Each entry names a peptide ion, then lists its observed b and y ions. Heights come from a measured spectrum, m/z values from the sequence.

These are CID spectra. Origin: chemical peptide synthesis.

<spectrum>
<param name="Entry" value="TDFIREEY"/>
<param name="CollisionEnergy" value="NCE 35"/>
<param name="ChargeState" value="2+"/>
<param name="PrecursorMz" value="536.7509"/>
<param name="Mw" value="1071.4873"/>
<MZ>182.081 217.082 298.637 311.124 355.179 364.150 428.714 446.214 477.234 486.227 709.352 762.378 856.420 891.421 971.447</MZ>
<rel_int>48 56 1 20 2 9 18 49 2 3 84 100 53 70 3</rel_int>
<ann>"y1" "b2" "y4^2" "y2" "y5^2" "b3" "y6^2" "b7^2" "b4" "y7^2" "y5" "b6" "y6" "b7" "y7"</ann>
</spectrum>

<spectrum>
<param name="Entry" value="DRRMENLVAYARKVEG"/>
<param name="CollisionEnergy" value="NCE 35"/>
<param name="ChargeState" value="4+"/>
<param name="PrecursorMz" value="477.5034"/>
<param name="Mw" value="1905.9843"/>
<MZ>136.571 187.097 214.622 330.195 338.843 344.663 401.685 407.231 411.727 428.236 432.245 440.556 447.246 450.245 458.227 492.589 493.926 496.780 507.761 535.288 543.280 545.959 553.322 559.277 568.310 588.346 597.993 610.343 611.325 624.811 659.383 660.330 802.362 818.435 822.447 893.484</MZ>
<rel_int>3 21 3 10 3 18 49 3 13 5 8 10 49 21 100 38 18 33 72 97 72 5 18 51 59 8 3 18 51 33 18 10 3 8 10 10</rel_int>
<ann>"b2^2" "b4^3" "b3^2" "y6^2" "b8^3" "b5^2" "b6^2" "y11^3" "y7^2" "b3" "y4" "b11^3" "y8^2" "y12^3" "b7^2" "b12^3" "y13^3" "y9^2" "b8^2" "b13^3" "b9^2" "y14^3" "y10^2" "b4" "b14^3" "y5" "y15^3" "y11^2" "b15^3" "b10^2" "y6" "b11^2" "b6" "y14^2" "y7" "y8"</ann>
</spectrum>

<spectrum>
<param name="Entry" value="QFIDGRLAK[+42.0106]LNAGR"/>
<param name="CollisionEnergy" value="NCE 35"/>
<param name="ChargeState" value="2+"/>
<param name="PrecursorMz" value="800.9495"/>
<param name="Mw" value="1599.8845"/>
<MZ>303.178 417.220 442.769 504.245 530.305 549.331 606.844 649.864 685.383 700.410 713.894 717.368 736.920 771.447 830.452 884.531 901.489 1071.595 1097.654 1184.679 1298.722 1426.780</MZ>
<rel_int>1 2 1 1 5 100 2 1 2 6 2 2 5 9 1 10 2 3 3 2 1 3</rel_int>
<ann>"y3" "y4" "y8^2" "b4" "y5" "y10^2" "y11^2" "b11^2" "b12^2" "y6" "b13^2" "b6" "y13^2" "y7" "b7" "y8" "b8" "b9" "y10" "b10" "b11" "b13"</ann>
</spectrum>

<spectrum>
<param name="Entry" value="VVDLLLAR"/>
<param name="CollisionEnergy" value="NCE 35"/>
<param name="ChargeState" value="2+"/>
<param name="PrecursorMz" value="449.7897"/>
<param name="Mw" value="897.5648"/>
<MZ>175.119 199.144 246.156 314.171 350.721 359.240 400.255 427.255 472.324 540.339 585.408 653.423 700.435 724.460 799.504</MZ>
<rel_int>17 31 15 21 6 41 6 38 25 23 11 14 100 6 3</rel_int>
<ann>"y1" "b2" "y2" "b3" "y6^2" "y3" "y7^2" "b4" "y4" "b5" "y5" "b6" "y6" "b7" "y7"</ann>
</spectrum>

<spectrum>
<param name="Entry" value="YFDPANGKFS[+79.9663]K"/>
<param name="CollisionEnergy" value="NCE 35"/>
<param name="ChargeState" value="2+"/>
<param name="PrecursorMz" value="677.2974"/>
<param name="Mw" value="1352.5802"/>
<MZ>311.139 314.111 323.652 380.673 416.192 426.166 447.211 461.180 464.718 522.232 523.219 589.275 594.256 595.766 604.245 646.296 708.299 760.339 765.320 831.376 893.415 928.429 1040.484 1043.456 1190.524 1207.482</MZ>
<rel_int>20 4 3 3 57 100 7 5 38 30 4 7 14 22 7 38 8 8 2 24 18 83 2 15 1 2</rel_int>
<ann>"b2" "y2" "y5^2" "y6^2" "y7^2" "b3" "b8^2" "y3" "y8^2" "y9^2" "b4" "y4" "b5" "y10^2" "b10^2" "y5" "b6" "y6" "b7" "y7" "b8" "y8" "b9" "y9" "y10" "b10"</ann>
</spectrum>

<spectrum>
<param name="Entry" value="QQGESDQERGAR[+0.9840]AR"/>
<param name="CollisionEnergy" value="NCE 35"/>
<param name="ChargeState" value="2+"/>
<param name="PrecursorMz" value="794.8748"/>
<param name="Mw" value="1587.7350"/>
<MZ>246.156 472.755 531.300 573.784 645.247 666.816 687.401 773.306 902.349 944.502</MZ>
<rel_int>1 6 1 6 4 2 1 100 2 5</rel_int>
<ann>"y2" "y8^2" "y5" "y10^2" "b6" "y12^2" "y6" "b7" "b8" "y8"</ann>
</spectrum>

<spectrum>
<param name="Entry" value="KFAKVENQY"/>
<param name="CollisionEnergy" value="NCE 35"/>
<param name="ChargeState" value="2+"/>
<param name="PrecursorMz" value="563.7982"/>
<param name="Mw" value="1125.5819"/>
<MZ>182.081 276.171 310.140 347.208 352.211 409.232 424.183 426.217 473.261 475.303 499.751 553.225 574.371 652.294 703.414 780.389 817.457 851.426 945.515 998.494</MZ>
<rel_int>14 9 10 21 1 15 14 4 79 26 7 10 14 10 25 14 24 46 13 100</rel_int>
<ann>"y1" "b2" "y2" "b3" "b6^2" "b7^2" "y3" "y7^2" "b8^2" "b4" "y8^2" "y4" "b5" "y5" "b6" "y6" "b7" "y7" "b8" "y8"</ann>
</spectrum>

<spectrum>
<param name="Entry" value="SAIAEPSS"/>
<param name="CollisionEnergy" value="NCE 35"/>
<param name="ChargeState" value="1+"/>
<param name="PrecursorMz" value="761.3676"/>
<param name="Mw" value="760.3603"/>
<MZ>272.160 290.135 343.198 419.177 472.240 490.214 569.293 603.298 656.325</MZ>
<rel_int>6 36 5 6 100 6 4 6 11</rel_int>
<ann>"b3" "y3" "b4" "y4" "b5" "y5" "b6" "y6" "b7"</ann>
</spectrum>

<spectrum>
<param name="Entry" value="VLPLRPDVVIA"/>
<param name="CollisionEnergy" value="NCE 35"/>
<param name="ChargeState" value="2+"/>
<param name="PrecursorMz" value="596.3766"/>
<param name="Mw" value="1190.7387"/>
<MZ>203.139 213.160 302.207 445.777 490.300 495.311 546.842 551.853 579.398 613.356 769.457 890.546 979.594 989.614</MZ>
<rel_int>5 5 1 26 100 36 1 92 9 5 2 9 24 37</rel_int>
<ann>"y2" "b2" "y3" "b8^2" "y9^2" "b9^2" "y10^2" "b10^2" "b5" "y6" "y7" "b8" "y9" "b9"</ann>
</spectrum>

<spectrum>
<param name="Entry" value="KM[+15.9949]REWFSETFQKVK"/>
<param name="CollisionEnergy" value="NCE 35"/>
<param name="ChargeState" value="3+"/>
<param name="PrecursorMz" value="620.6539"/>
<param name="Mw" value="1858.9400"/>
<MZ>216.623 246.181 276.138 325.205 374.276 375.729 432.239 440.250 447.718 483.766 491.234 502.335 555.755 557.301 561.281 606.279 649.403 650.340 679.814 714.862 743.843 747.361 750.451 792.912 807.890 857.424 866.430 879.493 894.429 966.525 981.461 1113.594</MZ>
<rel_int>3 11 6 3 11 11 8 8 14 8 14 17 28 25 14 31 31 17 22 8 53 17 47 17 39 100 61 25 8 33 6 11</rel_int>
<ann>"b3^2" "y2" "b2" "y5^2" "y3" "y6^2" "b3" "y7^2" "b6^2" "y8^2" "b7^2" "y4" "b8^2" "y9^2" "b4" "b9^2" "y5" "y10^2" "b10^2" "y11^2" "b11^2" "b5" "y6" "y12^2" "b12^2" "b13^2" "y13^2" "y7" "b6" "y8" "b7" "y9"</ann>
</spectrum>